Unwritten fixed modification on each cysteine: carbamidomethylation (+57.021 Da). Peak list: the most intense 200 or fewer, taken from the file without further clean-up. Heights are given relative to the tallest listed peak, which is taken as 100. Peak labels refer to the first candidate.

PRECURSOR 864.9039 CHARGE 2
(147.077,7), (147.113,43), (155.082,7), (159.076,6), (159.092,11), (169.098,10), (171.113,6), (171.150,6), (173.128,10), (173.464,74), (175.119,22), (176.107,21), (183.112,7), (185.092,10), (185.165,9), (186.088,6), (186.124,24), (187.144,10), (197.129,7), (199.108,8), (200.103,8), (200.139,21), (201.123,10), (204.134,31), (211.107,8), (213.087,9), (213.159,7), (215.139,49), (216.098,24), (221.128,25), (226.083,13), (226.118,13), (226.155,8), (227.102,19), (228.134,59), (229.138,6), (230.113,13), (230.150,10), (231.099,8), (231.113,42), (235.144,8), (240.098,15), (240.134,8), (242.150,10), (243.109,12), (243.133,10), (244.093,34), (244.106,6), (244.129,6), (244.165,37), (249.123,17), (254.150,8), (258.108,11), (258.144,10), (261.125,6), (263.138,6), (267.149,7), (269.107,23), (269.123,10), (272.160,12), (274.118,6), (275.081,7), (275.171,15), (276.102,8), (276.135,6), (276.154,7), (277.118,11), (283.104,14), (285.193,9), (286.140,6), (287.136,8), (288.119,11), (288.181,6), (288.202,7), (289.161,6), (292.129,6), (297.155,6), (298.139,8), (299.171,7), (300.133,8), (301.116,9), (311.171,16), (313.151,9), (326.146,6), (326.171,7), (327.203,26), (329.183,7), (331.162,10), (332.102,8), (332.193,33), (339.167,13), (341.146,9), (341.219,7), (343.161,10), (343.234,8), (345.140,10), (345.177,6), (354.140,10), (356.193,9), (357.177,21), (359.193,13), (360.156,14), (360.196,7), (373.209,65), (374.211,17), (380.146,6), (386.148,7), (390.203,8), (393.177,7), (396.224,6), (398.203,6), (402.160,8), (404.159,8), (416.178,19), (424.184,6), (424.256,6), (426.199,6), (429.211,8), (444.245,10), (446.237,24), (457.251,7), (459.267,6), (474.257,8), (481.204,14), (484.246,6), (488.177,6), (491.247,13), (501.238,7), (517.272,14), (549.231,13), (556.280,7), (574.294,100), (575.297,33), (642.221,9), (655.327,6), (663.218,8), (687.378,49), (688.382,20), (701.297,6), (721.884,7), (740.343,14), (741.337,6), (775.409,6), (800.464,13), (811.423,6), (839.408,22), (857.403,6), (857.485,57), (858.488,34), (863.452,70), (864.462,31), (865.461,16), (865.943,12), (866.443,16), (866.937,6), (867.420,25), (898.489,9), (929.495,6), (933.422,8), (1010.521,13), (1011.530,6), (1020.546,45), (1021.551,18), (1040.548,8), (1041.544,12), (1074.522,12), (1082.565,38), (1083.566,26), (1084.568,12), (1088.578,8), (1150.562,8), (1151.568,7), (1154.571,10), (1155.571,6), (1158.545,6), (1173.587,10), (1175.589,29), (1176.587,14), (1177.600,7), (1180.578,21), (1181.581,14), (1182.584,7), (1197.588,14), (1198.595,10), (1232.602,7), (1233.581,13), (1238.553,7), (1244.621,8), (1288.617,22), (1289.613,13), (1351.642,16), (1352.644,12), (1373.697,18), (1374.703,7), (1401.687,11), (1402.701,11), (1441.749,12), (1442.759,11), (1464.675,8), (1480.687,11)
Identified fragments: y1 (147.11), internal-GAG (186.09), y2-H2O (186.12), y2 (204.13), a2 (221.13), b2-H2O (231.11), internal-IGA (242.15), internal-GAN (243.11), b2 (249.12), y3-NH3 (258.14), y3 (275.17), internal-EGN-H2O (283.10), internal-TEG (288.12), internal-GANG (300.13), internal-EGN (301.12), internal-GNC (332.10), y4 (332.19), internal-GLIG (341.22), internal-IGAN (356.19), b3-H2O (360.16), internal-TEGN (402.16), y5-NH3 (429.21), y5 (446.24), y6 (517.27), b5 (549.23), y7 (574.29), y7+i (575.30), y8 (687.38), y8+i (688.38), y9 (800.46), y10 (857.49), y10+i (858.49), y11 (1020.55), y11+i (1021.55), y12 (1180.58), y12+i (1181.58), y12+2i (1182.58), y14 (1351.64), y14+i (1352.64), y15 (1480.69)
Hits:
#1 FTEGNCYGLIGANGAGK - 99%
Modifications: only the fixed ones; Calculated mass: 1727.7937 Da; Precursor error: -0.3 ppm; Matched intensity: 30%; Measured neutral mass: 1727.793 Da

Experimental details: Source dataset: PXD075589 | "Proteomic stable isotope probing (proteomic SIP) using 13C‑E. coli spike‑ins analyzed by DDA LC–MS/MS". Benchmarking of proteomic stable isotope probing: peptides from E. coli grown with defined 13C enrichment (2%, 5%, 50%) were spiked into mouse fecal microbiome peptides at 10:1 or 100:1 ratios, in triplicate. The aim was to assess detection and atom% quantification of labeled peptides in a complex community background. The sample: organism: mouse gut microbiome with Escherichia coli spike-in; material: feces peptides spiked with E. coli peptides; treatment: 13C-labeled E. coli peptide spike-in; dose: 2 atom% 13C. Peptides were generated by digestion with trypsin. The measurements used Orbitrap Fusion as the mass spectrometer and HCD for fragmentation.